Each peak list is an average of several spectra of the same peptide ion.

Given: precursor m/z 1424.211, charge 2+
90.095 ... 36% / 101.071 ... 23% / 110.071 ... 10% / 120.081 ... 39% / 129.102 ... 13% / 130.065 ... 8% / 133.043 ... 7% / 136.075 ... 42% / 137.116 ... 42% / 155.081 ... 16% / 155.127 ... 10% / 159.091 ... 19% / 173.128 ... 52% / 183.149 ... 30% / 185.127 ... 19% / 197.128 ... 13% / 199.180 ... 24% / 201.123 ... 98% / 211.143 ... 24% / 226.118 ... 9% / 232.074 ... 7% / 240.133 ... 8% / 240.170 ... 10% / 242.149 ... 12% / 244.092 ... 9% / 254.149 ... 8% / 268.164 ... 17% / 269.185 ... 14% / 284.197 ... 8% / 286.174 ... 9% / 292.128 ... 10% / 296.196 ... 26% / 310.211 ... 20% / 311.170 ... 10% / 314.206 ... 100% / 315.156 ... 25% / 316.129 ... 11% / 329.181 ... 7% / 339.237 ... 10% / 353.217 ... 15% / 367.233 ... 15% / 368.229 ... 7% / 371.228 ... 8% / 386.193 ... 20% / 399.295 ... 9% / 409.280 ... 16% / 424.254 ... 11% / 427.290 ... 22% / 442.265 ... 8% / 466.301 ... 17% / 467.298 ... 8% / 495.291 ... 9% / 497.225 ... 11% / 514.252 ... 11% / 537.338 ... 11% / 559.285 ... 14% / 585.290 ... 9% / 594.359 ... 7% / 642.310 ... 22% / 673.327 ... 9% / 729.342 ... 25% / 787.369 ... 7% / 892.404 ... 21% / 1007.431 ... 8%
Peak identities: {"y1": 155.127, "y2": 315.156, "y3": 386.193, "y4": 514.252, "y5": 585.290, "y6": 642.310, "y7": 729.342, "y8": 892.404, "y9": 1007.431, "b2": 201.123, "b3": 314.206, "b4": 427.290, "y1-H2O": 137.116, "y4-NH3": 497.225, "b3-H2O": 296.196, "b4-H2O": 409.280, "a2": 173.128, "a4": 399.295, "internal GP": 155.081, "internal PI-CO": 183.149, "internal PI": 211.143, "internal AGP": 226.118, "internal AC[Carbamidomethyl]": 232.074, "internal LGA": 242.149, "internal GPI": 268.164, "internal ILG": 284.197, "internal PIV": 310.211, "internal GPIV": 367.233, "imm Q": 101.071, "imm F": 120.081, "imm C(cam)": 133.043, "imm Y": 136.075}
Suggested sequence: SILILGAGPIVIGQAC[Carboxymethyl]EFDYSGAQAC[Carbamidomethyl]K[Label:13C(6)15N(2)]
Posterior probability: 90%
Close rivals: n/a
Modifications: carboxymethylation on C16, carbamidomethylation on C26 and a heavy SILAC label on K27; Chemical formula: C119[13C]6H199N29[15N]2O40S2; Cleavages seen: 12 of 26; Species: Escherichia coli; Stretches of unproven order: S1-I2, L5-F18

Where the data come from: Sample organism: Escherichia coli. The fragmentation method was HCD.